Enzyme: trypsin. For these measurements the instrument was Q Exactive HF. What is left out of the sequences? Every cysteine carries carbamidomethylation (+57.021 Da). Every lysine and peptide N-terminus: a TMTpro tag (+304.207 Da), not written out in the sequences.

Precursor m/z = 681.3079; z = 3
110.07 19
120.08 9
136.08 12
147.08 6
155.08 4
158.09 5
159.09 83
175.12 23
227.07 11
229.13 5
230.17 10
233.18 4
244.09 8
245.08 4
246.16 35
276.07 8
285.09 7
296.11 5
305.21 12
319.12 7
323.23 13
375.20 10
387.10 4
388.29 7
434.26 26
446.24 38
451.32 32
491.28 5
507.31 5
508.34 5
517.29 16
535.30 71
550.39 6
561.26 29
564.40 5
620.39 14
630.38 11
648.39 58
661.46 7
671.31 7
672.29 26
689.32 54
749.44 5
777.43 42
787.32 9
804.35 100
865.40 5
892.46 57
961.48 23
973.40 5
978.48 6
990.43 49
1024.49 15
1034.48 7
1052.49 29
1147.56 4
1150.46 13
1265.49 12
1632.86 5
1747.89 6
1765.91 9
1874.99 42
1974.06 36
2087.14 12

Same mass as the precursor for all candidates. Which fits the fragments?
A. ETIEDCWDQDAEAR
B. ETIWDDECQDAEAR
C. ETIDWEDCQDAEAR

Option: A; peptide: ETIEDCWDQDAEAR.

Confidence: 99%
Ion assignments: 175.12 -> y1 | 246.16 -> y2 | 375.20 -> y3 | 446.24 -> y4 | 561.26 -> y5 | 689.32 -> y6 | 804.35 -> y7 | 990.43 -> y8 | 1150.46 -> y9 | 1265.49 -> y10 | 434.26 -> b1 | 535.30 -> b2 | 648.39 -> b3 | 777.43 -> b4 | 892.46 -> b5 | 1052.49 -> b6 | 158.09 -> y1-NH3 | 229.13 -> y2-NH3 | 671.31 -> y6-H2O | 672.29 -> y6-NH3 | 787.32 -> y7-NH3 | 973.40 -> y8-NH3 | 517.29 -> b2-H2O | 630.38 -> b3-H2O | 1034.48 -> b6-H2O | 507.31 -> a2 | 620.39 -> a3 | 749.44 -> a4 | 1024.49 -> a6 | 227.07 -> ED-H2O internal | 244.09 -> DQ internal | 245.08 -> ED internal | 276.07 -> DC internal | 159.09 -> W immonium | 305.21 -> cleaved tag